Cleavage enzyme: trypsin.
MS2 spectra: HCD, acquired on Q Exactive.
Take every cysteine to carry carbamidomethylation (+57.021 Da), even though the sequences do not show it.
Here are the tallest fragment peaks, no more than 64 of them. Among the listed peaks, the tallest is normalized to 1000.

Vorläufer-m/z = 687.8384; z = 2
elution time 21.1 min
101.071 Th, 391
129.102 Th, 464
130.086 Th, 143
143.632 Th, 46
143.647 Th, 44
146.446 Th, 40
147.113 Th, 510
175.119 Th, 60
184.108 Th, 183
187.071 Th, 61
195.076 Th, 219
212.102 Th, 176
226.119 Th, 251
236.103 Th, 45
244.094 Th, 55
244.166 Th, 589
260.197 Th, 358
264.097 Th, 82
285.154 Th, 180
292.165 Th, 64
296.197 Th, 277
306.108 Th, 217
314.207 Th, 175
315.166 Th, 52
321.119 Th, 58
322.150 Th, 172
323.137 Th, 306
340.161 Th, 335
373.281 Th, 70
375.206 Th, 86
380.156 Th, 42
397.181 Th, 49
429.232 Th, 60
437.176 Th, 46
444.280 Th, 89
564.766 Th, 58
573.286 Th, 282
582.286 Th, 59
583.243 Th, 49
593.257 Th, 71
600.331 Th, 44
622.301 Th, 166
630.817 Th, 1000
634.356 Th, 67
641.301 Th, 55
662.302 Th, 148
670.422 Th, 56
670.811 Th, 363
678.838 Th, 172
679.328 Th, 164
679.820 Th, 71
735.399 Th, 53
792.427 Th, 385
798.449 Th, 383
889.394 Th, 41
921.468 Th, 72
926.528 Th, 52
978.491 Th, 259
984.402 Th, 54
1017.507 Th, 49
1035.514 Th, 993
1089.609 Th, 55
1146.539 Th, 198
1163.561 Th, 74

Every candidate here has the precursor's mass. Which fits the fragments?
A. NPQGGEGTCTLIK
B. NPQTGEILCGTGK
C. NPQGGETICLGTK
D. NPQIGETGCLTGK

Answer: A (NPQGGEGTCTLIK).

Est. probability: 99%
Labelled peaks: y1 at 147.11, y2 at 260.20, y3 at 373.28, y5 at 634.36, y6 at 735.40, y7 at 792.43, y8 at 921.47, y9 at 978.49, y10 at 1035.51, y11 at 1163.56, y11^2 at 582.29, y12^2 at 630.82, b2 at 212.10, b3 at 340.16, b4 at 397.18, b6 at 583.24, y1-H2O at 129.10, y1-NH3 at 130.09, y10-H2O at 1017.51, y11-NH3 at 1146.54, y11-H2O^2 at 573.29, y12-NH3^2 at 622.30, b2-NH3 at 195.08, b3-H2O at 322.15, b3-NH3 at 323.14, b4-NH3 at 380.16, b5-NH3 at 437.18, a2 at 184.11, p-H2O^2 at 678.84, p-NH3^2 at 679.33, int. GE at 187.07, int. PQ at 226.12, int. GGE at 244.09, Imm-Q at 101.07